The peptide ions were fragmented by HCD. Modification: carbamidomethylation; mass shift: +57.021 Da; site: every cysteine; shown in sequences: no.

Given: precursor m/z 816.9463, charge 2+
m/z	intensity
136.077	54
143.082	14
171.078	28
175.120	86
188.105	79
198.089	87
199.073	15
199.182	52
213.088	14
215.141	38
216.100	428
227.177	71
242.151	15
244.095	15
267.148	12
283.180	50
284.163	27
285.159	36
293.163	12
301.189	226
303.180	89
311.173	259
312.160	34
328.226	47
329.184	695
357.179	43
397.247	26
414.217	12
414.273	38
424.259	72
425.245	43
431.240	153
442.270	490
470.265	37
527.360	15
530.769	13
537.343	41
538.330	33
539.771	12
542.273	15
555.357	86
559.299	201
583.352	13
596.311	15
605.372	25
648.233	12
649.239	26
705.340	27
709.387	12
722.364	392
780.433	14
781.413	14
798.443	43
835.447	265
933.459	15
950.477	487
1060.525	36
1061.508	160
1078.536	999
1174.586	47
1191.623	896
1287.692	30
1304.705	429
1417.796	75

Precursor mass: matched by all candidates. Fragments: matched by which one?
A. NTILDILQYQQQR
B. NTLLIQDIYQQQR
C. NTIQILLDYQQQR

B - NTLLIQDIYQQQR. Tally of matched b and y ions: 13 for A, 18 for B and 11 for C.

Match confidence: 0.99
Fragment ions: 136.077 [imm. Y], 175.120 [y1], 188.105 [a2], 198.089 [b2-18], 199.073 [b2-17], 199.182 [internal-LL-28], 215.141 [internal-TL], 216.100 [b2], 227.177 [internal-LL], 242.151 [internal-IQ], 244.095 [internal-QD], 301.189 [a3], 303.180 [y2], 311.173 [b3-18], 312.160 [b3-17], 328.226 [internal-TLL], 329.184 [b3], 357.179 [internal-IQD], 414.217 [y3-17], 414.273 [a4], 424.259 [b4-18], 425.245 [b4-17], 431.240 [y3], 442.270 [b4], 470.265 [internal-LIQD], 527.360 [a5], 530.769 [y8-18^2+], 537.343 [b5-18], 538.330 [b5-17], 539.771 [y8^2+], 542.273 [y4-17], 555.357 [b5], 559.299 [y4], 596.311 [y9^2+], 705.340 [y5-17], 722.364 [y5], 780.433 [b7-18], 781.413 [b7-17], 798.443 [b7], 835.447 [y6], 950.477 [y7], 1060.525 [y8-18], 1061.508 [y8-17], 1078.536 [y8], 1174.586 [y9-17], 1191.623 [y9], 1304.705 [y10], 1417.796 [y11]